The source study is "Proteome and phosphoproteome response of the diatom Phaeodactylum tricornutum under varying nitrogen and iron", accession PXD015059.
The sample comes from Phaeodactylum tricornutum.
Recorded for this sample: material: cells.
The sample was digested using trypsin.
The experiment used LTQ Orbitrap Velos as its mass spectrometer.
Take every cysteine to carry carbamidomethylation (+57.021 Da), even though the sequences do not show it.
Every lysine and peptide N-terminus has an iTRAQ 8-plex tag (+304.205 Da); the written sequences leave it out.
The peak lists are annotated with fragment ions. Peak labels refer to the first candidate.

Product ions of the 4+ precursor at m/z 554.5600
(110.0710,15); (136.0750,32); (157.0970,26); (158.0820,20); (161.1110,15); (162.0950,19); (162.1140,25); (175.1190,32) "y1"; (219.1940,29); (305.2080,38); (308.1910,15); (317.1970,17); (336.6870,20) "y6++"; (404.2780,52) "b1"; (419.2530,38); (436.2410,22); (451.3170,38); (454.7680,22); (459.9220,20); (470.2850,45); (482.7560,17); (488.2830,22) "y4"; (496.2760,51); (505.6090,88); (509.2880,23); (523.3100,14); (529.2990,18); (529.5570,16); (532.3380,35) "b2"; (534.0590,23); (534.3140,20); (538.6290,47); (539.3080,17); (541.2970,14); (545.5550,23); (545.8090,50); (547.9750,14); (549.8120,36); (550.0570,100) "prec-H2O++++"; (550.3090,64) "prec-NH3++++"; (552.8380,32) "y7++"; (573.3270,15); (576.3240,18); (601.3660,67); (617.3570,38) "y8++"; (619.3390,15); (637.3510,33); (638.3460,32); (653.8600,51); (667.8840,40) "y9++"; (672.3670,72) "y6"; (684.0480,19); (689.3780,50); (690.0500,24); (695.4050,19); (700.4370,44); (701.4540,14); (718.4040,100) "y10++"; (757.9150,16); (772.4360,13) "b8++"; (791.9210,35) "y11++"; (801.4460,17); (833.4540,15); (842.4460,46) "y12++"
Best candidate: VQTM(ox)TTQ(deam)KPSLEAR
Conf.: 0.99
Close rivals: -
Formula: C80[13C]14H163N25[15N]2O31S; Precursor error: -1.4 ppm; Matched intensity: 34%; Bonds covered: 10 of 13; Measured neutral mass: 2214.211 Da